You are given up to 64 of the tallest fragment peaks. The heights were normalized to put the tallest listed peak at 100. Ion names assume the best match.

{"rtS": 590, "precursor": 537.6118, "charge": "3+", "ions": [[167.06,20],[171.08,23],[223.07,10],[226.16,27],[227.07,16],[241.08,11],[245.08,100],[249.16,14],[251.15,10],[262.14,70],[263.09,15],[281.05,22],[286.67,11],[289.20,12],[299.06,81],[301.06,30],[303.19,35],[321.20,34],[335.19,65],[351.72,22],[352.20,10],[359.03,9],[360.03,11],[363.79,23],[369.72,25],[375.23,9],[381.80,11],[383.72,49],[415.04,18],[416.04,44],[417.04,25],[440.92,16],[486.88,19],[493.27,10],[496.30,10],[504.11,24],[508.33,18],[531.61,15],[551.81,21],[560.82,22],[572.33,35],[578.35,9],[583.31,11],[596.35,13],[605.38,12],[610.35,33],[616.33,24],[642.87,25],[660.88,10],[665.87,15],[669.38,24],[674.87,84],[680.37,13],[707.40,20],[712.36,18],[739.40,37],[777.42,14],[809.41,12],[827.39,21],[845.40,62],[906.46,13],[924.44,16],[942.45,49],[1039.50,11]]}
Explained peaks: b_2 226.16; y_2-H2O 245.08; y_2 263.09; b_5^2 286.67; b_6^2 335.19; b_7^2 383.72; b_9^2 496.30; b_5-CH4SO 508.33; prec-H2O^3 531.61; b_10-H2O^2 551.81; b_10^2 560.82; b_5 572.33; int PKEVE 583.31; b_6-CH4SO 605.38; b_11^2 610.35; b_12-H2O^2 665.87; b_6 669.38; b_12^2 674.87; int PPKEVE 680.37; int PKEVEE 712.36; b_13^2 739.40; y_7-H2O 827.39; y_7 845.40; y_8-H2O 924.44; y_8 942.45; y_9 1039.50
First choice: PKKM[Oxidation]APPPKEVEED (0.99)
Calculated monoisotopic mass: 1609.8022 Da | Error: +7.1 ppm | Cleavages seen: 9 of 13 | Observed mass: 1609.814 Da

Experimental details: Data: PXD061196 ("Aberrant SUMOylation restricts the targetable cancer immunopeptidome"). Biological source: Homo sapiens. Sample conditions: strain: Karpas-1106P; material: cells (cell line); health: primary mediastinal large B-cell lymphoma; extract: HLA class-I bound peptides (W6/32 immunopurification). Prep note: protease digestion skipped. The instrument was Q Exactive, and the fragmentation method was HCD.